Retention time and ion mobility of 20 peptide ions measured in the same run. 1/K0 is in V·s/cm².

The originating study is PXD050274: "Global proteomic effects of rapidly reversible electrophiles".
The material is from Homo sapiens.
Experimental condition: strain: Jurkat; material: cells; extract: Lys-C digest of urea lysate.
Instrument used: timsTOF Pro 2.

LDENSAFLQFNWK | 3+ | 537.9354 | 42.4 min | 0.826
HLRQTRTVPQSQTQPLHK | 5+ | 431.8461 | 14.7 min | 0.760
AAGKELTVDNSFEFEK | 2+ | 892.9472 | 29.9 min | 1.107
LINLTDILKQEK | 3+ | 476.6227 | 39.4 min | 0.788
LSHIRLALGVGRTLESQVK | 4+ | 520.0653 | 30.3 min | 0.878
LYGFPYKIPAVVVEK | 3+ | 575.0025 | 39.8 min | 0.868
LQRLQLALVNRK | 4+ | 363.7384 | 26.9 min | 0.721
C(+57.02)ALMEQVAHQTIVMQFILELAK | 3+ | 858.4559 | 56.2 min | 1.076
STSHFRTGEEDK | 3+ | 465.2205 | 12.1 min | 0.732
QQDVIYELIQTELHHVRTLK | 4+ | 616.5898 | 44.4 min | 0.844
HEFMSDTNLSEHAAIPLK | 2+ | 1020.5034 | 30.4 min | 1.220
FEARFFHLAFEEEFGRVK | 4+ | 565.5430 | 39.1 min | 0.861
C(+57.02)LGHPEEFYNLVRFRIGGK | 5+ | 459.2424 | 36.8 min | 0.812
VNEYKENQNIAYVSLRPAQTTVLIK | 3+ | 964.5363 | 33.2 min | 1.148
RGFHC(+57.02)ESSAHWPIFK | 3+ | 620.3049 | 27.5 min | 0.914
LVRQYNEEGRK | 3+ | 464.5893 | 13.1 min | 0.754
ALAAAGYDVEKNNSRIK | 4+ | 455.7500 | 21.8 min | 0.779
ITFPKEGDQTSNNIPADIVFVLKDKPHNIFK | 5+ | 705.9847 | 40.6 min | 0.965
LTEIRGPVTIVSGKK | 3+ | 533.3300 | 25.7 min | 0.846
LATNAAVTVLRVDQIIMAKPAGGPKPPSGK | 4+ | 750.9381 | 37.5 min | 1.063